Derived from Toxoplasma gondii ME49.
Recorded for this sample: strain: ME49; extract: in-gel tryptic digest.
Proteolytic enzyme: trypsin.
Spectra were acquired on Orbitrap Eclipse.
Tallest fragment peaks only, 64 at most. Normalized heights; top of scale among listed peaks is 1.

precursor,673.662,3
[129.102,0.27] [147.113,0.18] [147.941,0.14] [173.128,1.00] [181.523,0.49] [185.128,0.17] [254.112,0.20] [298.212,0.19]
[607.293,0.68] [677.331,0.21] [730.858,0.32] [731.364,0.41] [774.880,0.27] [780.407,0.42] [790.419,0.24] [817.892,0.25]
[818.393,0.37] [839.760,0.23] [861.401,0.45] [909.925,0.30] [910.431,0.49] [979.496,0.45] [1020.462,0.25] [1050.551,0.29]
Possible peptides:
#1 SLPSSSPSQKDDLADC[Carbamidomethyl]LAK, 0.90
Modifications: carbamidomethylation on C16 | Formula: C83H139N23O33S | Calculated monoisotopic mass: 2017.9626 Da | Intensity explained: 57% | Cleavages seen: 8 of 18 | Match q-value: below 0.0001 | Protein: protein-tyrosine-phosphatase (TGME49_314430, A0A125YZF0) | Protein positions: 360-378 | Organism: Toxoplasma gondii | Stretches of unproven order: S1-L2, P7-K10, A14-A18
Peaks accounted for: 129.10 [y1-H2O] | 147.11 [y1] | 173.13 [a2] | 677.33 [y6] | 730.86 [y13^2] | 731.36 [y13^2 13C] | 790.42 [y7] | 817.89 [y15^2] | 818.39 [y15^2 13C] | 861.40 [y16^2] | 909.93 [y17^2] | 910.43 [y17^2 13C] | 1020.46 [y9]